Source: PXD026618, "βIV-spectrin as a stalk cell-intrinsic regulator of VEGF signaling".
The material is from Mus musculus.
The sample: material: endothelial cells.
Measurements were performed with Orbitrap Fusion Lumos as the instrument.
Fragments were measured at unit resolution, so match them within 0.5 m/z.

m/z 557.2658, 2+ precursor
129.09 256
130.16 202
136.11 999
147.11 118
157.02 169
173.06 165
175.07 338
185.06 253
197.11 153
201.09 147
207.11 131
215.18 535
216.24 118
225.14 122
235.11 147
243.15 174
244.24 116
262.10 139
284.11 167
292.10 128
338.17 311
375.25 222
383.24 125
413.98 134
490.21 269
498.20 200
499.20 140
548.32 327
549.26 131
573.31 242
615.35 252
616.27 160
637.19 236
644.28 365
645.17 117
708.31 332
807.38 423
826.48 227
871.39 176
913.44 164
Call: ELYAM[+15.9949]DISR - 99%
Modifications: oxidation on M5 | Calculated mass: 1112.5172 Da | Precursor mass error: -0.1 ppm | Backbone bonds with an ion: 7 of 8 | Protein's organism: Mus musculus | Stretches of unproven order: E1-L2
Peaks accounted for: 136.11 (imm Y); 215.18 (a2); 175.07 (y1); 708.31 (y6); 548.32 (p-H2O^2); 490.21 (y4); 637.19 (y5); 375.25 (y3); 871.39 (y7); 243.15 (b2); 157.02 (y1-H2O); 262.10 (y2); 225.14 (b2-H2O)